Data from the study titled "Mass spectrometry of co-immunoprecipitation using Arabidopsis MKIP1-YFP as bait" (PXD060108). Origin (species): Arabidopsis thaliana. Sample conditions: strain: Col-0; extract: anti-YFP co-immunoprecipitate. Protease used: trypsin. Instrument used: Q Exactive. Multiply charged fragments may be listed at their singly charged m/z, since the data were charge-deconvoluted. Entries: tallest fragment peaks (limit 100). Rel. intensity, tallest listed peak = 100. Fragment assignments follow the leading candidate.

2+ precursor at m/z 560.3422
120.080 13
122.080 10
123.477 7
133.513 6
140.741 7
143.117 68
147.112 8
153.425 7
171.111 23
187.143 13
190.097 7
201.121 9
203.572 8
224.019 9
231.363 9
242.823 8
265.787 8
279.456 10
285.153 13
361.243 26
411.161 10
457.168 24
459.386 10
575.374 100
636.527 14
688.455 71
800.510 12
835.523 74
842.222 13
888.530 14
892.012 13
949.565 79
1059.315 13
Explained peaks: 120.080 is immonium F, 143.117 is a2, 147.112 is y1, 171.111 is b2, 285.153 is b3, 361.243 is y3, 575.374 is y5, 688.455 is y6, 835.523 is y7, 949.565 is y8
Proposed peptide: GLNFLTLTLK (confident, 99%)
Modifications: none
Monoisotopic mass: 1118.6699 Da
Residues the ladder does not order: G1-L2, T6-L7, T8-L9